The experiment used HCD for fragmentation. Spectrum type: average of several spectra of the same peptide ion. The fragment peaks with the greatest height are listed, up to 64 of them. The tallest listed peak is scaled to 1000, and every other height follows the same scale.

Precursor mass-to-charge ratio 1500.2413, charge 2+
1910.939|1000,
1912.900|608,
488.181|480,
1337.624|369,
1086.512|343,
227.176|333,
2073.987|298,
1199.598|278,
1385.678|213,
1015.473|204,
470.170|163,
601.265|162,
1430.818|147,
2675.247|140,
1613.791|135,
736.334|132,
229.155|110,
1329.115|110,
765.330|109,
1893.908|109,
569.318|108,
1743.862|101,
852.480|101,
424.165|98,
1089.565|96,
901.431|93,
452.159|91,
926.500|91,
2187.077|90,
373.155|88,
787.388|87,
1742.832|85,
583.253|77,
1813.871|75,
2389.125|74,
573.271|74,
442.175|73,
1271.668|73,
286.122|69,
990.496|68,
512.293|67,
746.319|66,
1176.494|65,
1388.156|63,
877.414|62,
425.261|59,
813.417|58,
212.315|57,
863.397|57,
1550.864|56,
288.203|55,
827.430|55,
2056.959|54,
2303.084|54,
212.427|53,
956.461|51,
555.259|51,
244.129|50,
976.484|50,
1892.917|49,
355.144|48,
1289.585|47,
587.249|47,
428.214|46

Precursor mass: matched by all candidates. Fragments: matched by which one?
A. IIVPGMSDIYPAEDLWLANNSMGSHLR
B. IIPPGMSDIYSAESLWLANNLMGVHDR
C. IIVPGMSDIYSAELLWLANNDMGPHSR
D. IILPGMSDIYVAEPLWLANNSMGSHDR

Candidate A.

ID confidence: 99%
Ions assigned: 227.18 b2, 286.12 int PGM, 288.20 y2, 373.16 int PGMS, 425.26 y3, 488.18 int PGMSD, 512.29 y4, 569.32 y5, 601.27 int PGMSDI, 787.39 y7, 813.42 b8, 863.40 y15-NH3^2+, 901.43 y8, 926.50 b9, 1015.47 y9, 1086.51 y10, 1089.57 b10, 1199.60 y11, 1329.12 y24-NH3^2+, 1337.62 y24^2+, 1385.68 y12, 1613.79 y14, 1742.83 y15, 1743.86 y15 isotope, 1813.87 y16, 1892.92 y17-H2O, 1893.91 y17-NH3, 1910.94 y17, 2056.96 y18-NH3, 2073.99 y18, 2187.08 y19, 2389.13 y21